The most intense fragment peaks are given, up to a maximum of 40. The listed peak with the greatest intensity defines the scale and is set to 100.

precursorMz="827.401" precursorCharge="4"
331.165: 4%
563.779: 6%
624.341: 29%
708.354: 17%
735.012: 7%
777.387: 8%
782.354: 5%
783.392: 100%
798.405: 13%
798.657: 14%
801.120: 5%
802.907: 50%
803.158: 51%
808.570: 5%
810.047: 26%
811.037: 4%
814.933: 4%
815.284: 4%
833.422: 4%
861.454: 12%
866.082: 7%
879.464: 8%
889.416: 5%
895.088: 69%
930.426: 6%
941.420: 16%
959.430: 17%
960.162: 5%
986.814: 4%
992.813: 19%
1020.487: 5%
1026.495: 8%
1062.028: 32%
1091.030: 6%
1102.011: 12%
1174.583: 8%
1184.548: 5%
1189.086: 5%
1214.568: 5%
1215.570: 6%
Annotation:
783.392: y(21)+++
895.088: y(24)+++
803.158: parent-H3PO4++++ isotope
802.907: parent-H3PO4++++
1062.028: y(19)++
624.341: b(6)
992.813: y(27)+++
959.430: b(9)
708.354: y(19)+++
941.420: b(9)-H2O
861.454: b(9)-H3PO4
1026.495: y(28)+++
1174.583: y(21)++
930.426: y(8)
1091.030: b(20)++
563.779: y(10)++
1184.548: b(11)
1189.086: b(22)++
331.165: b(3)
Possible identities:
1. TQTPPVS[+79.9663]PAPQPTEERLPSSPVYEDAASFK [toss-up]
Precursor neutral mass: 3305.575 Da

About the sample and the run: Source organism: Homo sapiens. The study determined cryo-EM structures of the metabotropic glutamate receptor mGlu3 bound to beta-arrestin 1 and used mass spectrometry to confirm the receptor phosphorylation sites introduced by GRK2. A single purified mGlu3-beta-arrestin1-scFv30 complex from co-transfected HEK293F cells was digested, phosphopeptide-enriched and analysed. Sample conditions: strain: HEK293F; material: purified mGlu3-beta-arrestin1-scFv30 protein complex; genotype: co-expression of FLAG-mGlu3, beta-arrestin1-scFv30 and GRK2; medium: SMM293-TII expression medium; time: 48 h post-transfection; extract: Fe-NTA phosphopeptide enrichment of tryptic digest. Cleavage enzyme: trypsin. For these measurements the instrument was Orbitrap Fusion and fragmentation was done by CID.